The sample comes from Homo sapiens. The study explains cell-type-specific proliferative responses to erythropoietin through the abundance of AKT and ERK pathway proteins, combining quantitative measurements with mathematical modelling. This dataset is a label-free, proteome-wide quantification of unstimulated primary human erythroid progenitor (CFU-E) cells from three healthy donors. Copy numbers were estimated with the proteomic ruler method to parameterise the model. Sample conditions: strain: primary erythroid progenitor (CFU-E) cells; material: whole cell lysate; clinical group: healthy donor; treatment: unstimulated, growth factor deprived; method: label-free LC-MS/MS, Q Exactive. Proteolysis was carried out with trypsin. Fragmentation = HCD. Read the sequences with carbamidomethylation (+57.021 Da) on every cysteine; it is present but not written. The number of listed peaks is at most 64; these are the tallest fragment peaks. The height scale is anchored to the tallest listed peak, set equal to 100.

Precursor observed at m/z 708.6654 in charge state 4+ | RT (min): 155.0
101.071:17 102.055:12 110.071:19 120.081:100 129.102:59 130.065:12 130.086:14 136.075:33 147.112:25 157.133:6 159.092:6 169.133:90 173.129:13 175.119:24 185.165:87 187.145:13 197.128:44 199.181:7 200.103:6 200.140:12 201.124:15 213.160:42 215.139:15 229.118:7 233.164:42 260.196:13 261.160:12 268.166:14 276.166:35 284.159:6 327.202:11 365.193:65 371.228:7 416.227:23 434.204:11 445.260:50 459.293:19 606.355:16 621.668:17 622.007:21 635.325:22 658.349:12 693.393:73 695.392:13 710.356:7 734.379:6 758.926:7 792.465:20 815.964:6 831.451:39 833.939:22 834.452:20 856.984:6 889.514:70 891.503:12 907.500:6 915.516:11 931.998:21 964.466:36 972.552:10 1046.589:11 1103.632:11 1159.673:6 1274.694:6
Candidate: LVNLQHLDLLN(deam)NKLVTLPVSFAQLK
ID confidence: weak, 55%
Alternative assignments: LVNLQHLDLLNN(deam)KLVTLPVSFAQLK (weak, 40%); LVNLQ(deam)HLDLLNNKLVTLPVSFAQLK (very weak, 5%)
The peaks do not settle the modification site.
Ions assigned under the best match: y1 147.11, y2 260.20, y4 459.29, y5 606.36, y6 693.39, y7 792.47, y8 889.51, y8++ 445.26, y10 1103.63, b2 213.16, b3 327.20, b9 1046.59, b10 1159.67, b11 1274.69, b13++ 758.93, b16++ 915.52, y1-H2O 129.10, y1-NH3 130.09, y3-NH3 371.23, a2 185.17, PV-CO internal 169.13, VT-CO internal 173.13, TL-CO internal 187.15, PV internal 197.13, AQ internal 200.10, VT internal 201.12, TL internal 215.14, LD internal 229.12, PVS internal 284.16, SFAQ internal 434.20, Q immonium 101.07, H immonium 110.07, F immonium 120.08